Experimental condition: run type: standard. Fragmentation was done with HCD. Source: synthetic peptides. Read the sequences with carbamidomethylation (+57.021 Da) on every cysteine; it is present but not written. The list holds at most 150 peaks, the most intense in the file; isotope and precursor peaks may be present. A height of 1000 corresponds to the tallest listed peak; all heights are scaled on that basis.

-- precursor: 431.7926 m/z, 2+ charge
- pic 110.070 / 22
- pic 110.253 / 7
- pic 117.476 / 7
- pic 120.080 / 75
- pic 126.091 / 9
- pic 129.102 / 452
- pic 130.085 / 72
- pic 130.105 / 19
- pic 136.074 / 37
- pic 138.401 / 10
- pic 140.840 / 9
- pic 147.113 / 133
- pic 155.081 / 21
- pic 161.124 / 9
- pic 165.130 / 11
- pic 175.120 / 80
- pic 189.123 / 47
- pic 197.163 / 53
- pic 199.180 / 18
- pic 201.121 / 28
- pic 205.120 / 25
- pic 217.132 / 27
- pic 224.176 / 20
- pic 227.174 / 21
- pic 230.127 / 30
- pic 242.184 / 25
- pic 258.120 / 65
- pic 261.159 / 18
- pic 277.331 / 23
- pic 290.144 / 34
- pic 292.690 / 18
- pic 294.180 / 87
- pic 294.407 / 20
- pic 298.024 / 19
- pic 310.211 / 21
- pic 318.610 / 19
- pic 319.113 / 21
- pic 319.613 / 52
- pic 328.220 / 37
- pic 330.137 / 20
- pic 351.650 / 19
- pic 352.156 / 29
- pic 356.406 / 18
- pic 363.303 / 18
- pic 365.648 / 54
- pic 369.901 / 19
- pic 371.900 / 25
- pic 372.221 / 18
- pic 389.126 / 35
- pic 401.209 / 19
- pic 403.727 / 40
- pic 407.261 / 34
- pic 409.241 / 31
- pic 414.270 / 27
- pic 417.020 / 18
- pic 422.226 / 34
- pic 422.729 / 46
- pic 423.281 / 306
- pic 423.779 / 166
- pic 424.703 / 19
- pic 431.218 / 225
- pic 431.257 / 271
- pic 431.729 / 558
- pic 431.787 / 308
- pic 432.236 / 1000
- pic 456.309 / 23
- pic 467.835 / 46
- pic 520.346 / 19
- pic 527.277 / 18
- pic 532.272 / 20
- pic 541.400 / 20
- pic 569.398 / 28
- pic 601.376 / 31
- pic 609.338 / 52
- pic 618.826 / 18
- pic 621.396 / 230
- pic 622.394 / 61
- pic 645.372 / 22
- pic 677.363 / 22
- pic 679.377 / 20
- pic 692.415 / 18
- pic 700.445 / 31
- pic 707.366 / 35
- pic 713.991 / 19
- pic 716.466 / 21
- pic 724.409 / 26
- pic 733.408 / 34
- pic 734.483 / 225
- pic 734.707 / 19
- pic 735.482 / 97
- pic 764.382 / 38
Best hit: KLTIIFK [high]
PTMs: none; Calculated monoisotopic mass: 861.5688 Da; Matched intensity: 40%; Stretches of unproven order: none
Matched peaks: 120.080 (imm. F) | 129.102 (y1-H2O+) | 130.085 (y1-NH3+) | 130.105 (y1-H2O+ 13C) | 147.113 (y1+) | 224.176 (b2-H2O+) | 242.184 (b2+) | 294.180 (y2+) | 310.211 (internal-LTI-H2O) | 328.220 (internal-LTI) | 407.261 (y3+) | 423.281 (parent-NH3++) | 423.779 (parent-NH3++ 13C) | 431.787 (parent++) | 456.309 (b4+) | 520.346 (y4+) | 541.400 (a5+) | 569.398 (b5+) | 621.396 (y5+) | 622.394 (y5+ 13C) | 716.466 (b6+) | 734.483 (y6+) | 735.482 (y6+ 13C)